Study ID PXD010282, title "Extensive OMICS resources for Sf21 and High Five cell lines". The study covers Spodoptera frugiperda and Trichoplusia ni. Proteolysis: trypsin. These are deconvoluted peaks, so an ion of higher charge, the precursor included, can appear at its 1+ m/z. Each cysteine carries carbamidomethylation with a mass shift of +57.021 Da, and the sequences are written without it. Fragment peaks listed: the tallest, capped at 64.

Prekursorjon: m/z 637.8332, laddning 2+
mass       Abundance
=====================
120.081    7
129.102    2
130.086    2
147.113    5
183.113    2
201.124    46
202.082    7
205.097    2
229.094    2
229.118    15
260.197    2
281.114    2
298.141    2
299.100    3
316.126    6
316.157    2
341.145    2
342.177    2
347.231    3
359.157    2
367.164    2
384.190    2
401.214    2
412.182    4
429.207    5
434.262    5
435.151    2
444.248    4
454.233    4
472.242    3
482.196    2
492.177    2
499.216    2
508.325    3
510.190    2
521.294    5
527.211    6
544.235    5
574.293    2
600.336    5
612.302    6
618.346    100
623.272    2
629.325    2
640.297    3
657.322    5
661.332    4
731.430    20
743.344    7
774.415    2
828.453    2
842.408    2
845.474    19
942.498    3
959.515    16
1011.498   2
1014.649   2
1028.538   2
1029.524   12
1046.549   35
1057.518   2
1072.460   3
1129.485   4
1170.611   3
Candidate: DLSNNLPSSSLK
Probability: 0.90
Alternatives: DLSNNLPSSSIK (prob. 0.05)
Leucine and isoleucine cannot be told apart here.
Molecular formula: C53H91N15O21; Calculated monoisotopic mass: 1273.6514 Da; Error: +0.4 ppm; Bonds covered: 10 of 11; Neutral mass: 1273.652 Da; Order not shown by the fragments: D1-L2
Interpreted peaks (best match): 129.102 y1-H2O+, 130.086 y1-NH3+, 147.113 y1+, 201.124 a2+, 202.082 int SN, 229.094 int NN, 229.118 b2+, 260.197 y2+, 298.141 b3-H2O+, 316.126 int SNN, 342.177 int NNL, 347.231 y3+, 359.157 int PSSS, 412.182 b4-H2O+, 429.207 int LSNN, 434.262 y4+, 472.242 int PSSSL, 521.294 y5+, 527.211 b5-NH3+, 544.235 b5+, 600.336 y6-H2O+, 618.346 y6+, 629.325 prec-NH3++, 640.297 b6-NH3+, 657.322 b6+, 731.430 y7+, 828.453 y8-NH3+, 845.474 y8+, 942.498 y9-NH3+, 959.515 y9+, 1028.538 y10-H2O+, 1029.524 y10-NH3+, 1046.549 y10+